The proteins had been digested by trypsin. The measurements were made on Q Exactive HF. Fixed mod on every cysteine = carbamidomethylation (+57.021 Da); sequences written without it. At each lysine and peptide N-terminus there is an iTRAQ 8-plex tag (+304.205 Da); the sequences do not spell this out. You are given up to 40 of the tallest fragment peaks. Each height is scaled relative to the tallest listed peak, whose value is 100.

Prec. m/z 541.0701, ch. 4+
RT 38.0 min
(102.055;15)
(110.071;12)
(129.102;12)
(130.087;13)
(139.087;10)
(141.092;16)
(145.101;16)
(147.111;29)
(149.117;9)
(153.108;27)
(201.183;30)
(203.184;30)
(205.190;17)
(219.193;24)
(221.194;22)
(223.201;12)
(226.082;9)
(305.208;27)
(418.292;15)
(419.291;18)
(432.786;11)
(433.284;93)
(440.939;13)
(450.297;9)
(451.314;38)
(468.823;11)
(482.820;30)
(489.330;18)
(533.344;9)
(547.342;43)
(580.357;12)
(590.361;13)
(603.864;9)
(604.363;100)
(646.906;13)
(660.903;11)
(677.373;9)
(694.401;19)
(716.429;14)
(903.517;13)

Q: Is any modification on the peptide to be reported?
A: Modifications to report: none.

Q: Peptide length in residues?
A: Its length is 10 residues.

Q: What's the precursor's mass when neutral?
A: Using (m/z − 1.00728) × 4, the mass is 2160.251 Da.

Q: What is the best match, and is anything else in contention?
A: {"QKVENLFNEK": 0.99}

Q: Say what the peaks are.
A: b5++ (604.36) | b2++ (433.28) | b4++ (547.34) | y1 (451.31) | b3++ (482.82) | whole tag (305.21) | y3 (694.40) | imm E (102.06) | y2 (580.36) | b6++ (660.90) | y3-NH3 (677.37)

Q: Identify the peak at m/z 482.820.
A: The peak at m/z 482.820 comes from b3++, that is, the first 3 residues (QKV), charge 2+.

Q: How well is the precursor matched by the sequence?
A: Compared with the calculated m/z (541.0740), the error amounts to -7.3 ppm.

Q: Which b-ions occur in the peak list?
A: b2, b3, b4, b5 and b6.

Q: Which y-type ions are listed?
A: y1, y2 and y3.